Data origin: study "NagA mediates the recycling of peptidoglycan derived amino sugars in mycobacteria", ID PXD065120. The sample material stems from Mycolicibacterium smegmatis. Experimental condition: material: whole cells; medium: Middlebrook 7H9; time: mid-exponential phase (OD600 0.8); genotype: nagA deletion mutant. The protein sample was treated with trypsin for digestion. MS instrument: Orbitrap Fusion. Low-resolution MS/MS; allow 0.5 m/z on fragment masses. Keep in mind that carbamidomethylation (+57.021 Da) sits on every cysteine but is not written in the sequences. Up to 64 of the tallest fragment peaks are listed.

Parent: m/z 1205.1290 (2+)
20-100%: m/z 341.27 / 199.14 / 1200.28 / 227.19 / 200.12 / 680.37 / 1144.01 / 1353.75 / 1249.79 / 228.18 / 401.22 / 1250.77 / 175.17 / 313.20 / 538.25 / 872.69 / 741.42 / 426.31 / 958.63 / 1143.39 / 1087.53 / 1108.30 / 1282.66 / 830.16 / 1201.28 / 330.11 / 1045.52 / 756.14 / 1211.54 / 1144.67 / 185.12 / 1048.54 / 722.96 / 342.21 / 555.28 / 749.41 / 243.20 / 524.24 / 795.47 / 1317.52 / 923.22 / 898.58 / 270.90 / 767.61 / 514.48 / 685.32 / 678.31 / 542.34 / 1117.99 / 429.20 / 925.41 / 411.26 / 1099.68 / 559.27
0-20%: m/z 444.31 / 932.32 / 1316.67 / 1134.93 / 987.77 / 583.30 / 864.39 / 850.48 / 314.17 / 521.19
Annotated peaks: y1+ 175.17 | y7+ 749.41 | y8+ 864.39 | y10+ 1048.54 | y11+ 1211.54 | y12+ 1282.66 | y13+ 1353.75 | b4+ 429.20 | b5+ 542.34 | b9+ 872.69 | b4-H2O+ 411.26 | b5-H2O+ 524.24 | b10-H2O+ 925.41 | a2+ 185.12 | a4+ 401.22 | a5+ 514.48
Sequence: VLSELASGDAIAAYALDSTLTATR
Chance of being right: 90%
Modifications: none
Formula: C104H173N27O38
Theoretical neutral mass: 2408.2435 Da
Mass error: -0.0 ppm
Cleavages seen: 10 of 23
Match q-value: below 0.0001
Neutral mass: 2408.243 Da
Order taken from the database: V1-E4, A6-D9, A10-I11, A15-L16, S18-T23